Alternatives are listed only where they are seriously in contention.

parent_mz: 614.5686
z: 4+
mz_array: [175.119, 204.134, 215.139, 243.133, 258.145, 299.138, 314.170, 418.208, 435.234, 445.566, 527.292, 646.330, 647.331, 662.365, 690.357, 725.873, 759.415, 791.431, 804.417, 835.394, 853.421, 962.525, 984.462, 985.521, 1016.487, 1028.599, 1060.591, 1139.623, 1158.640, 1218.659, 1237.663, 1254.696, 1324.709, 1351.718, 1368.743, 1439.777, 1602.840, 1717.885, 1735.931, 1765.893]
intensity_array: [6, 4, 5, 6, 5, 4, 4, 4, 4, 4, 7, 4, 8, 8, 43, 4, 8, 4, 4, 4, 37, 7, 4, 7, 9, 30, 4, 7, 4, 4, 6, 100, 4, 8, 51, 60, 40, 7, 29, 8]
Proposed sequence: KAQAAGYYYANPELRPNLPYR
Certainty: 99%
Modified residues: none
Molecular formula: C113H167N31O31
Monoisotopic mass: 2454.2444 Da
Mass error: +0.4 ppm
Share of listed intensity explained: 79%
Measured neutral mass: 2454.245 Da
Residues the ladder does not order: K1-G6, P12-E13, L14-R15, N17-L18, P19-Y20
Fragment annotation: y1 (175.119) | y3 (435.234) | y5 (662.365) | y6 (759.415) | y8 (1028.599) | y10 (1254.696) | y11 (1368.743) | y12 (1439.777) | y13 (1602.840) | y14 (1765.893) | b6 (527.292) | b7 (690.357) | b8 (853.421) | b9 (1016.487) | y3-NH3 (418.208) | y9-H2O (1139.623) | y10-NH3 (1237.663) | y11-NH3 (1351.718) | int(EL-CO) (215.139) | int(EL) (243.133)

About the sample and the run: Sample species: Verticillium dahliae JR2. The study tests whether the clock proteins Frq and Frh of the plant pathogenic fungus Verticillium dahliae form a complex, and whether this depends on arginine 806 of Frh. GFP pull-downs from strains expressing Frh-GFP or Frh(R806H)-GFP were compared with a wild-type control carrying free GFP, in three biological replicates. The sample: strain: JR2; material: mycelium; medium: simulated xylem medium; time: 2 days; extract: GFP pull-down eluate. The protein sample was treated with trypsin for digestion. Tandem mass spectra were obtained on Q Exactive HF. Peaks come from MaxQuant's processed lists, in which most multiply charged fragments are given as 1+.